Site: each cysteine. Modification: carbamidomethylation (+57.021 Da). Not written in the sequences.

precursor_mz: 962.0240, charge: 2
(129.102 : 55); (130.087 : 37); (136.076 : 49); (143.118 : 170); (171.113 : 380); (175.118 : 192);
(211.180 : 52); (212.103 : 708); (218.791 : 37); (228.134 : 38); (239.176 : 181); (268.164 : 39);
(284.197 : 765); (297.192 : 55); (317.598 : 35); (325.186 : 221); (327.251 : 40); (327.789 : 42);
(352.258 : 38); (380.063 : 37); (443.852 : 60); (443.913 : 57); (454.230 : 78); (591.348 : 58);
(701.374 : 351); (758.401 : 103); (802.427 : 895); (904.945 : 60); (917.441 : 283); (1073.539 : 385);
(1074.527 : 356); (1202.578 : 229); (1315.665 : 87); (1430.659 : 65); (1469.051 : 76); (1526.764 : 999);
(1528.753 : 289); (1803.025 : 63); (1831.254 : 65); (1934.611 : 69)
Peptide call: GLLLPNLEGVDTPAMQVR
Est. probability: 0.99
PTMs: none
Formula: C84H143N23O26S
Precursor error: +2.0 ppm
Matched intensity: 75%
Bond coverage: 10 of 17
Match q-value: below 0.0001
Observed mass: 1922.033 Da
Residues the ladder does not order: G1-L2, P5-N6, G9-V10, P13-V17
Fragment matches:
1526.764,y(14)
802.427,y(7)
284.197,b(3)
212.103,internal PN
1073.539,y(10)
171.113,b(2)
701.374,y(6)
917.441,y(8)
1202.578,y(11)
325.186,internal LPN
175.118,y(1)
143.118,a(2)
1315.665,y(12)
454.230,internal PNLE
591.348,b(6)-17
228.134,internal NL

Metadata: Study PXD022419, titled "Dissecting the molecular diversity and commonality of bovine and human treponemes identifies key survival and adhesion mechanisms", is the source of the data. Recorded for this sample: material: cell pellet. Enzyme used for proteolysis: trypsin. Mass spectrometer used: Q Exactive.